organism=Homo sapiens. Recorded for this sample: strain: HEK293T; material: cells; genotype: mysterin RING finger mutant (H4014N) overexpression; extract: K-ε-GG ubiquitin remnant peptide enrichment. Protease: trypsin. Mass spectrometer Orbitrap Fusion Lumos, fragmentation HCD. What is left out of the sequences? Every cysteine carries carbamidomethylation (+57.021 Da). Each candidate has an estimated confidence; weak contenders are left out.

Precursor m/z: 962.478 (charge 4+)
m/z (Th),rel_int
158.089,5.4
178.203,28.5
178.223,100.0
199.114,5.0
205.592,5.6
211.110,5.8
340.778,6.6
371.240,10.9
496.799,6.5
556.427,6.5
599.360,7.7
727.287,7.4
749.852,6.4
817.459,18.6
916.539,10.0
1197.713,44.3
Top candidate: INEAFIEMATTEDAQAAVDYYTTTPALVFGK(+114.04)PVR
Probability: 60%
Fragment assignments: 211.110 -> b2-NH3; 371.240 -> y3; 599.360 -> y10 2+; 916.539 -> y7; 1197.713 -> y10